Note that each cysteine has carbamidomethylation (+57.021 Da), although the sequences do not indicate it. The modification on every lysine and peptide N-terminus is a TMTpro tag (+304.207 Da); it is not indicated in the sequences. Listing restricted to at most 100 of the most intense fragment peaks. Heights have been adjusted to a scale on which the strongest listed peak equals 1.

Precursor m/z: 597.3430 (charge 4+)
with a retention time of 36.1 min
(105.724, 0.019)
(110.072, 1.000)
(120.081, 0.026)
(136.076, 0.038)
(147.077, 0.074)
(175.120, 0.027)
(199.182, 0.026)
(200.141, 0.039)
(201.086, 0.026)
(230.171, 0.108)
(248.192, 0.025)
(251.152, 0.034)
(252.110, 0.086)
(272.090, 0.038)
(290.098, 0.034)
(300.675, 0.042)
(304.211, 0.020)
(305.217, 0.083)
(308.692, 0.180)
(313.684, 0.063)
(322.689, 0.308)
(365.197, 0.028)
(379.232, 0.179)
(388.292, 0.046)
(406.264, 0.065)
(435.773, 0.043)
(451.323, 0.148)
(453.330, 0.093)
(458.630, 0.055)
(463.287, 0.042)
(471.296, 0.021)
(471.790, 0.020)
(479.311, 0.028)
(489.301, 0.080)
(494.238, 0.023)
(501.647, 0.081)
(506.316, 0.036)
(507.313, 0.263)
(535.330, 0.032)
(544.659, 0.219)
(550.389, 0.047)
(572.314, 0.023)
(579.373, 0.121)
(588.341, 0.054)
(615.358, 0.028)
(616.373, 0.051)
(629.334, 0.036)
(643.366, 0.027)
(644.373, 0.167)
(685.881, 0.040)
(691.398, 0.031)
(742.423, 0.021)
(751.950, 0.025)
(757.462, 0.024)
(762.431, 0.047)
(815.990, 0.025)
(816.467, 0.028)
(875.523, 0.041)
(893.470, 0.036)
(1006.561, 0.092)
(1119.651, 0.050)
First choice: TTHLIAKEEMIHNLQ
Estimated probability: 99%
Runners-up: nothing close
PTMs: only the fixed ones; Elemental formula: C93[13C]14H178N24[15N]4O30S; Monoisotopic mass: 2385.3335 Da; Mass error: +3.9 ppm; Matched intensity: 65%; Protein: 26S proteasome non-ATPase regulatory subunit 12 (Psmd12, Q9D8W5); Location: 442-456; Species: Mus musculus; Observed mass: 2385.343 Da
Peak identities: 110.072 (imm. H) | 147.077 (y1+) | 251.152 (int HL) | 252.110 (int HN) | 305.217 (intact tag) | 313.684 (b3-H2O++) | 322.689 (b3++) | 365.197 (int IHN) | 379.232 (b4++) | 406.264 (b1+) | 435.773 (b5++) | 458.630 (b7+++) | 471.296 (b6++) | 479.311 (a2+) | 489.301 (b2-H2O+) | 494.238 (y4-NH3+) | 501.647 (b8+++) | 507.313 (b2+) | 544.659 (b9+++) | 588.341 (b10+++) | 616.373 (a3+) | 644.373 (b3+) | 691.398 (int KEE) | 757.462 (b4+) | 762.431 (int AKEE)

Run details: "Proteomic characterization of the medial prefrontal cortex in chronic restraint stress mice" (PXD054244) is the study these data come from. The specimen is from Mus musculus. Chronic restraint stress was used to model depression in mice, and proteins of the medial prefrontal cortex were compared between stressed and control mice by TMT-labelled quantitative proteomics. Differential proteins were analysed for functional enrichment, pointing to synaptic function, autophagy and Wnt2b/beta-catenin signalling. The proteins had been digested by trypsin. Instrument for these spectra: Orbitrap Fusion Lumos.